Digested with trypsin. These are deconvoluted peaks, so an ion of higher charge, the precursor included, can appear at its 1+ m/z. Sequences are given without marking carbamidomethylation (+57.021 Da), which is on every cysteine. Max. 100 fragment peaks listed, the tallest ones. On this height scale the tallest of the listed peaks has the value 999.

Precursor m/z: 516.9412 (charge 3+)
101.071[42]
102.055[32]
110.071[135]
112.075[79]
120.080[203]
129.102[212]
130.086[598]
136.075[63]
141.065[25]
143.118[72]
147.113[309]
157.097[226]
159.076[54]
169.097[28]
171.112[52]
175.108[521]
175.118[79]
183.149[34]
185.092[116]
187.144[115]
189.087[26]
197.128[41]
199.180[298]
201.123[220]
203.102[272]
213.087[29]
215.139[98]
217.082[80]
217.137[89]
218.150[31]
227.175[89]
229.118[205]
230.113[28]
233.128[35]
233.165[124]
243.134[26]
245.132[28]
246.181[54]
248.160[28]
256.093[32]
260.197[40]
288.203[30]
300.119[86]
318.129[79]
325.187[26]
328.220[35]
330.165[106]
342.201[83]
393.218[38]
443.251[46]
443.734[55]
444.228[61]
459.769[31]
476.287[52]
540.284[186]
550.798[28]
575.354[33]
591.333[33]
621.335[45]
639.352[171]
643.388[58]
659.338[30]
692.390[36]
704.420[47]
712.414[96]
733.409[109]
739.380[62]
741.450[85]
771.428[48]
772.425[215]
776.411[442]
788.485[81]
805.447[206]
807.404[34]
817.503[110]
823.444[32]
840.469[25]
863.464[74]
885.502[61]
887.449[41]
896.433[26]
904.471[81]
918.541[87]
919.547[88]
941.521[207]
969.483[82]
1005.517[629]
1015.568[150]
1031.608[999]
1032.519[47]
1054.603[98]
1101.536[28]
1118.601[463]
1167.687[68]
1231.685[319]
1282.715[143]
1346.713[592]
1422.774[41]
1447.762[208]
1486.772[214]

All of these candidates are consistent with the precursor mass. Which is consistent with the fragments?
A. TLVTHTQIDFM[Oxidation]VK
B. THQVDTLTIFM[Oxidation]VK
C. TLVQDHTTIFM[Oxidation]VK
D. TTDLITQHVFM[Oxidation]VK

D, that is, TTDLITQHVFM[Oxidation]VK. Number of matched b and y ions: 6 for A, 6 for B, 7 for C and 14 for D.

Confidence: confident
What each peak is: {"imm Q": 101.071, "imm H": 110.071, "imm F": 120.080, "y1-H2O": 129.102, "y1-NH3": 130.086, "y1": 147.113, "a2": 175.108, "b2-H2O": 185.092, "internal-IT-CO": 187.144, "internal-TD-CO": 189.087, "internal-IT-H2O": 197.128, "internal-LI-CO": 199.180, "internal-DL-CO": 201.123, "b2": 203.102, "internal-IT": 215.139, "internal-TD": 217.082, "internal-LI": 227.175, "internal-DL": 229.118, "internal-TQ": 230.113, "y2": 246.181, "b3-H2O": 300.119, "b3": 318.129, "internal-TDL": 330.165, "internal-DLI": 342.201, "y3": 393.218, "internal-TDLI": 443.251, "y7-NH3++": 444.228, "y4-CH4SO": 476.287, "y4": 540.284, "y9-H2O++": 550.798, "y5-CH4SO": 575.354, "y5": 639.352, "y6-CH4SO": 712.414, "y6": 776.411, "y7-CH4SO": 840.469, "y7-NH3": 887.449, "y7": 904.471, "y8-CH4SO": 941.521, "y8": 1005.517, "y9-CH4SO": 1054.603, "y9": 1118.601, "y10-CH4SO": 1167.687, "y10": 1231.685, "y11-CH4SO": 1282.715, "y11": 1346.713, "y12": 1447.762}